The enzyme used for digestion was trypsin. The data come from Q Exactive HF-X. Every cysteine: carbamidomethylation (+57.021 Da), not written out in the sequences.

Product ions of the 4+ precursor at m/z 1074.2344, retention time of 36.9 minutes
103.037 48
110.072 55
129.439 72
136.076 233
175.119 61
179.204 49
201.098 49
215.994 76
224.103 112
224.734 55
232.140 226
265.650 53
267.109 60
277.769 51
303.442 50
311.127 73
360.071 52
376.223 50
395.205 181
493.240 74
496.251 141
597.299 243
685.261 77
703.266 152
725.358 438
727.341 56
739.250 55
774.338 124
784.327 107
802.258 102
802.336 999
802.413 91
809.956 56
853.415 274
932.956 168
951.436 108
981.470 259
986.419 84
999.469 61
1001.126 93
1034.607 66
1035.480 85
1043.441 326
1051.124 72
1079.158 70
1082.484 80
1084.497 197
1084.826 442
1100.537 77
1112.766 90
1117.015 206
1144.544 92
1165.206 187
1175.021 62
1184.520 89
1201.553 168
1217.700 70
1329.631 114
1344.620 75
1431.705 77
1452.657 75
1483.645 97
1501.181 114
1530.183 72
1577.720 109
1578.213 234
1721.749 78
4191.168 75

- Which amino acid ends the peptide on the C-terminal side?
  R, that is, arginine.

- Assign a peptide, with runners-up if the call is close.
  HEEGSYVPSGPPGPPEQRPAYPDQGGYDQGYQQGATTYGR (0.99)

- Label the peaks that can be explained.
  {"y1+ +R": 175.12, "y2+ +G": 232.14, "y3+ +Y": 395.21, "y4+ +T": 496.25, "y5+ +T": 597.30, "y7+ +GA": 725.36, "y8+ +Q": 853.42, "y9+ +Q": 981.47, "y10+ +Y": 1144.54, "y11+ +G": 1201.55, "y12+ +Q": 1329.63, "y16+": 1721.75, "y29++": 1577.72, "y30+++ +P": 1084.50, "b2+ +HE": 267.11, "b6+": 703.27, "b7+ +V": 802.34, "b9+ +PS": 986.42, "b10+ +G": 1043.44, "b18++": 951.44, "b20++ +PA": 1035.48, "b21++ +Y": 1117.02, "y11-NH3+": 1184.52, "b6-H2O+": 685.26, "b7-H2O+": 784.33, "a7+": 774.34, "int(PSGPPG)": 493.24, "Imm-H": 110.07, "Imm-Y": 136.08, "y30+++ isotope": 1084.83, "y29++ isotope": 1578.21}

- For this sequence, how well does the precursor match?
  Theoretical m/z 1074.2338; mass error +0.6 ppm.